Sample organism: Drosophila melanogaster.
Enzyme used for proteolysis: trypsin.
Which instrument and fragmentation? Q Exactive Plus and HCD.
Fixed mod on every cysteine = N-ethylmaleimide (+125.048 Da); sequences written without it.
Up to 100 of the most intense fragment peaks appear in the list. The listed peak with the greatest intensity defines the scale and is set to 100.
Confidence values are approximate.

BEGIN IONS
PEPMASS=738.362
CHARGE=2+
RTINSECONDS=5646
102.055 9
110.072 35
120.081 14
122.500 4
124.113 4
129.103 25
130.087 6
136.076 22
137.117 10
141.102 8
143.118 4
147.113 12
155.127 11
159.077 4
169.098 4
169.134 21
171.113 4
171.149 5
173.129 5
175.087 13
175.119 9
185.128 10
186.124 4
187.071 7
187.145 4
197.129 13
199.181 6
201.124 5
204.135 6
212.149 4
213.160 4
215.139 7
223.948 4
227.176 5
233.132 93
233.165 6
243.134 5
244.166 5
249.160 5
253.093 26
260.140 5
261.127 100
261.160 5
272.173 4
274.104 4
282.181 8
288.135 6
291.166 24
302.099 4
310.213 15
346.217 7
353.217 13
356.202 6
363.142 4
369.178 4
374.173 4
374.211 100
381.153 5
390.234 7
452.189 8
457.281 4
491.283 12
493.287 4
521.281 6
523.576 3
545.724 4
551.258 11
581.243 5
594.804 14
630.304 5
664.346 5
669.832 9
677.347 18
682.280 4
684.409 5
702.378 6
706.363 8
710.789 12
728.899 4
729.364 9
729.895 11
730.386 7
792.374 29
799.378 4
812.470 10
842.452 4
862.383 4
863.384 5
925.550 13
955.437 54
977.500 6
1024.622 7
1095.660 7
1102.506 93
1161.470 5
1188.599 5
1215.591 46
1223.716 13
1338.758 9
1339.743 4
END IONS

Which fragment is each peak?
- b3, 374.211
- b2, 261.127
- y10, 1102.506
- a2, 233.132
- y9, 955.437
- y11, 1215.591
- y8, 792.374
- y1-18, 129.103
- y3, 291.166
- imm Y, 136.076
- y7, 677.347
- b3-64, 310.213
- imm F, 120.081
- b2-64, 197.129
- y1, 147.113
- y5, 491.283
- imm E, 102.055
- parent-64^2, 706.363
- a3, 346.217
- int. GE, 187.071
- y4, 390.234
- int. LL-28, 199.181
- b4, 521.281
- y1-17, 130.087
- b3-18, 356.202
- int. LF-28, 233.165
- y2, 204.135
- int. LF, 261.160
- int. TV, 201.124
- int. TV-28, 173.129
- int. LL, 227.176
- int. DGE, 302.099
- b6, 799.378
- int. GE-28, 159.077
- a4, 493.287
- b4-64, 457.281
- y2-18, 186.124

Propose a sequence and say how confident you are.
M[Oxidation]LLFYDGETVSGK (0.99)

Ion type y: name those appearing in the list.
y1, y2, y3, y4, y5, y7, y8, y9, y10 and y11.